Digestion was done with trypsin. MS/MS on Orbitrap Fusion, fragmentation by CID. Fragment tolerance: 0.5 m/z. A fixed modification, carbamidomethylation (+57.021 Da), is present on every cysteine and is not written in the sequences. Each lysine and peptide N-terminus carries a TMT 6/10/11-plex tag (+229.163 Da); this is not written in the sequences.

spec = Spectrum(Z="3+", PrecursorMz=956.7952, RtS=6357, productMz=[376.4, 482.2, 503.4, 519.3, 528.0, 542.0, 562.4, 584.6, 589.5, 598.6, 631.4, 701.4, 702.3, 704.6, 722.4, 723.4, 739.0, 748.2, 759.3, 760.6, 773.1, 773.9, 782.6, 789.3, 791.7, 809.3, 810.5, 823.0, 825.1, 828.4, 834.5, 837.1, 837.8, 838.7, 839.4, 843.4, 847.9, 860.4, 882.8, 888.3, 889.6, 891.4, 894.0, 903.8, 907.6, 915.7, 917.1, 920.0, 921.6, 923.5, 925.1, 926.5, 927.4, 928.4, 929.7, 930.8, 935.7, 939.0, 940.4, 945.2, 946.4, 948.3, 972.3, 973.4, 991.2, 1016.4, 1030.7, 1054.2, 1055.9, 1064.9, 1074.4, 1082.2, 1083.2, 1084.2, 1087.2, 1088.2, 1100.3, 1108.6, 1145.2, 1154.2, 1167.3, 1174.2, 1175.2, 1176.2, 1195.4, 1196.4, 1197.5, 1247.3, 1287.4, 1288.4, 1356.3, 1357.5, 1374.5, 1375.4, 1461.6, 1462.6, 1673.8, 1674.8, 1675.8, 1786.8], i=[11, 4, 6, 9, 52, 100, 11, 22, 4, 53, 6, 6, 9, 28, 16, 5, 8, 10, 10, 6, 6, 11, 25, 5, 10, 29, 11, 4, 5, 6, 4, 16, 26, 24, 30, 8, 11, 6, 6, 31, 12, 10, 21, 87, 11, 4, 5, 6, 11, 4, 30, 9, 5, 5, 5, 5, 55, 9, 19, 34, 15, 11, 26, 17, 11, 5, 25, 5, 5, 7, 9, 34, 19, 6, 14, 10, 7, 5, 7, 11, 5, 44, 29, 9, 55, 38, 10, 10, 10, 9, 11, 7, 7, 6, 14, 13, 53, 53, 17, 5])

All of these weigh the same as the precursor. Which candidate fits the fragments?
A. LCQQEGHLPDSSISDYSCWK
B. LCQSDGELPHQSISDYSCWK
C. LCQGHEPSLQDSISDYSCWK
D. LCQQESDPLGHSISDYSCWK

A fits best. Matched b and y ions by option: 35 for A, 20 for B, 20 for C and 25 for D.

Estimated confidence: 99%
Assignments:
b(7)²⁺: 542.0
y(2): 562.4
b(8)²⁺: 598.6
b(10)²⁺: 704.6
y(3) or y(10)-H2O²⁺: 722.4
b(11)²⁺: 748.2
b(4): 759.3
b(12)²⁺: 791.7
y(4): 809.3
y(4) M+1: 810.5
y(12)-H2O²⁺: 828.4
y(12)²⁺: 837.8
b(13)²⁺: 847.9
b(5): 888.3
b(14)²⁺: 891.4
y(13)²⁺: 894.0
b(6)-NH3: 928.4
b(6): 945.2
y(5): 972.3
y(5) M+1: 973.4
y(15)²⁺: 991.2
b(16)²⁺: 1030.7
b(17)-H2O²⁺: 1064.9
b(17)²⁺: 1074.4
b(7): 1082.2
b(7) M+1: 1083.2
y(6): 1087.2
y(6) M+1: 1088.2
b(18)²⁺: 1154.2
y(7): 1174.2
y(7) M+1: 1175.2
b(8): 1195.4
b(8) M+1: 1196.4
b(19)²⁺: 1247.3
y(8): 1287.4
y(8) M+1: 1288.4
y(9): 1374.5
y(9) M+1: 1375.4
y(10): 1461.6
y(10) M+1: 1462.6
y(12): 1673.8
y(12) M+1: 1674.8
y(13): 1786.8